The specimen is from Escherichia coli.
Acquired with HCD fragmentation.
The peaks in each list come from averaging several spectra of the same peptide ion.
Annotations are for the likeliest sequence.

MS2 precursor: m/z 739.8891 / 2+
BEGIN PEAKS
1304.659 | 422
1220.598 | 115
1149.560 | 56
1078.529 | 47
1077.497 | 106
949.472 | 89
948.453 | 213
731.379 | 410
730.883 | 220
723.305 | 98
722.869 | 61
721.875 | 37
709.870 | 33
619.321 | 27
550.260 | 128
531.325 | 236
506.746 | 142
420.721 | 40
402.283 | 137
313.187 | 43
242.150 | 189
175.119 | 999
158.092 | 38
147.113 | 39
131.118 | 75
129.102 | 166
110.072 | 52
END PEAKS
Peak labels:
y1 +R: 175.12
y3 +VK: 402.28
y4 +E: 531.33
y11++: 619.32
b2 +IQ: 242.15
b3 +A: 313.19
b9: 948.45
b10 +E: 1077.50
b12 +VK: 1304.66
y1-NH3: 158.09
y10-NH3: 1149.56
y11-NH3: 1220.60
p-H2O++: 730.88
p-NH3++: 731.38
Ranking:
1. IQASGYGRDEVKR (fairly high, 90%)
Monoisotopic mass: 1477.7637 Da; Bond coverage: 5 of 12; Protein's organism: Escherichia coli; Order not fixed by the main ion series: I1-Q2, S4-D9, V11-K12